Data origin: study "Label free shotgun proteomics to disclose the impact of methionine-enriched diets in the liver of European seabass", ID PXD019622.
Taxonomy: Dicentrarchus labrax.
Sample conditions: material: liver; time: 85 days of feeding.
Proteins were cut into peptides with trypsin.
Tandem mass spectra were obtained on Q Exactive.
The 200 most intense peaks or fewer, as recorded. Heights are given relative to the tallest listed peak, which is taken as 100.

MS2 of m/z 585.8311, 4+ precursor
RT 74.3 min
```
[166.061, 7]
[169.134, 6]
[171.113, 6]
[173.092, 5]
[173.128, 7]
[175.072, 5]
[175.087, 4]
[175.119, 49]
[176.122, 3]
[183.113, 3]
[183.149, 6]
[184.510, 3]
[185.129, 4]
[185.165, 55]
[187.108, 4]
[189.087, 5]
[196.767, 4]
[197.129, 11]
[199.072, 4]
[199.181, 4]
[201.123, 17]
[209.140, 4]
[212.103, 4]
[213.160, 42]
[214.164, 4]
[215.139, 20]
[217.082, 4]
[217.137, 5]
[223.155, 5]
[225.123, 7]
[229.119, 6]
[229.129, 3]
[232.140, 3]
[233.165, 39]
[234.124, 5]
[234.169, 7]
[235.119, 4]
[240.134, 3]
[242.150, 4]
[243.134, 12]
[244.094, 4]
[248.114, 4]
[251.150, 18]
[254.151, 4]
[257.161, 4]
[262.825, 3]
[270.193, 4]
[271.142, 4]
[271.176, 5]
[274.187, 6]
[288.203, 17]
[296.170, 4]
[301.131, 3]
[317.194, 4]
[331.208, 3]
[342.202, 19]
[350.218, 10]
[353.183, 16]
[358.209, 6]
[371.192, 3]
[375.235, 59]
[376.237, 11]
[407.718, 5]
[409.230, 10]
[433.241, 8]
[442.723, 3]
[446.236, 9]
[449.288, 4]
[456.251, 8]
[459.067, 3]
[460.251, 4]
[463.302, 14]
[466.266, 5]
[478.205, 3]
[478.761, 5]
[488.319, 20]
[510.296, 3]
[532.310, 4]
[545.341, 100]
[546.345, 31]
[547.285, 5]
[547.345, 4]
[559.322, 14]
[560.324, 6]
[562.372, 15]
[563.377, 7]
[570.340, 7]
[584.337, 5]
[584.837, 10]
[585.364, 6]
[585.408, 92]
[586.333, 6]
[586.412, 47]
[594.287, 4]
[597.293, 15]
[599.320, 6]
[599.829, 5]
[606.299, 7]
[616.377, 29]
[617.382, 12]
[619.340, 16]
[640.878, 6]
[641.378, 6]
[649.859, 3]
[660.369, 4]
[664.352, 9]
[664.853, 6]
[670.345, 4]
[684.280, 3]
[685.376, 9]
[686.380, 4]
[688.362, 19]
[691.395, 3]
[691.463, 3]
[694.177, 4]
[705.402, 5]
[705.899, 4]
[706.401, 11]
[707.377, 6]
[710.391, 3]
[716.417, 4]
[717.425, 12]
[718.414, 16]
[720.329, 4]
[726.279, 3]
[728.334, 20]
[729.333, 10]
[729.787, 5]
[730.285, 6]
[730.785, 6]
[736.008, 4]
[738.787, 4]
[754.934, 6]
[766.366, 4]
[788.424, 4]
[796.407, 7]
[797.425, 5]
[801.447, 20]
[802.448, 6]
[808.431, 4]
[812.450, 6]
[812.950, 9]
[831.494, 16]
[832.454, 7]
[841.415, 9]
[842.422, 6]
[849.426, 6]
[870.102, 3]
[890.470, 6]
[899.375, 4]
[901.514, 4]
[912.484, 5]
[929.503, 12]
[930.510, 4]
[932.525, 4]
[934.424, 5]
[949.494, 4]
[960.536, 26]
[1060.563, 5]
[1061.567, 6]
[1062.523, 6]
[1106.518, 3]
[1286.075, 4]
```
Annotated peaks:
mz,ion
545.34,y5
375.24,y3
185.17,a2
175.12,y1
213.16,b2
546.35,y5 M+1
616.38,y6
215.14,int IT
488.32,y4
342.20,int IEV
251.15,int IH
201.12,int TV
562.37,b5
463.30,b4
243.13,int IE
617.38,y6 M+1
717.43,y7
197.13,int IT-H2O
376.24,y3 M+1
350.22,int VIH
812.95,b14++ M+1
173.13,int TV-CO
832.45,y8
563.38,b5 M+1
225.12,int IE-H2O
358.21,y3-NH3
812.45,b14++
640.88,b11++
171.11,int GI
229.12,int EV
1061.57,y10 M+1
754.93,b13++
274.19,y2
641.38,b11++ M+1
705.40,b12++
1060.56,y10
223.16,int IH-CO
466.27,y9++
173.09,int TA
189.09,int DT-CO
242.15,int AGI
217.08,int DT
705.90,b12++ M+1
720.33,int PDQHIE
257.16,y2-NH3
199.07,int DT-H2O
547.35,y5 M+2
244.09,int DQ
449.29,int VIHV
214.16,b2 M+1
478.21,int PDQH
176.12,y1 M+1
183.11,int TV-H2O
Leading candidate: IVIHVKPDQHIEVDTAGITVR - 99%
Modifications: none | Formula: C104H174N30O31 | Calculated monoisotopic mass: 2339.2961 Da | Error: -0.4 ppm | Explained intensity: 46% | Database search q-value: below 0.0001 | Protein match: Inter-alpha-trypsin inhibitor heavy chain 3b, tandem duplicate 1 (LOC127372346, A0A8P4KPX1) | Measured neutral mass: 2339.295 Da | Order not shown by the fragments: I1-V2, I3-H4, K6-I11